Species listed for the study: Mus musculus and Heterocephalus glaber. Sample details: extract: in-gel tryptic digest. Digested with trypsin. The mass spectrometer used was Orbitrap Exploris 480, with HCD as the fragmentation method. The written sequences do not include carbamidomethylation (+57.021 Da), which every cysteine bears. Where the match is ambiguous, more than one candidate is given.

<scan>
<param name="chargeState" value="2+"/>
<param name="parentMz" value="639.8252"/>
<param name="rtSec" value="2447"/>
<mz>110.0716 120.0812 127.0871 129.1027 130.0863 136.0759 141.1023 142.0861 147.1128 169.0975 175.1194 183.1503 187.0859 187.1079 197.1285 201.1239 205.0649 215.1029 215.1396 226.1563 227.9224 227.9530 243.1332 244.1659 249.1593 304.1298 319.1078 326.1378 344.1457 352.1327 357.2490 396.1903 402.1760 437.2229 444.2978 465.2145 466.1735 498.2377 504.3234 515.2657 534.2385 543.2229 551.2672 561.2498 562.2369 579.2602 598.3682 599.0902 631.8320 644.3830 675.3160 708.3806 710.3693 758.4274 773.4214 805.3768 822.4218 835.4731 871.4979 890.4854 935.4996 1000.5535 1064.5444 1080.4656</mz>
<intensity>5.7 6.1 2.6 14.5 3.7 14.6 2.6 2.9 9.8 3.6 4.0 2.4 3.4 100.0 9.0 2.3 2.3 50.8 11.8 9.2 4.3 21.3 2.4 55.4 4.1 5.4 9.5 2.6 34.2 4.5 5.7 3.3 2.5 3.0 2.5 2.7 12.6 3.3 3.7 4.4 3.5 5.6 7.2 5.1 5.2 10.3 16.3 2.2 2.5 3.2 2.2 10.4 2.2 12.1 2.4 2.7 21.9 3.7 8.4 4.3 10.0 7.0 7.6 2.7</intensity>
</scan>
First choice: DVEINGM[Oxidation]FIPK, probability 0.99
Modifications: oxidation on M7 | Molecular formula: C57H91N13O18S | Calculated monoisotopic mass: 1277.6326 Da | Mass error: +2.6 ppm | Stretches of unproven order: D1-V2, G6-M7
Labelled peaks:
120.0812: F immonium
129.1027: y1-H2O
130.0863: y1-NH3
147.1128: y1
187.1079: a2
205.0649: internal GM[Oxidation]
215.1029: b2
215.1396: internal EI-CO
226.1563: y2-H2O
243.1332: internal EI
244.1659: y2
319.1078: internal NGM[Oxidation]
326.1378: b3-H2O
344.1457: b3
352.1327: internal GM[Oxidation]F
357.2490: y3
465.2145: internal GM[Oxidation]FI
466.1735: internal NGM[Oxidation]F
504.3234: y4
708.3806: y6
822.4218: y7
935.4996: y8
1000.5535: y9-CH4SO
1064.5444: y9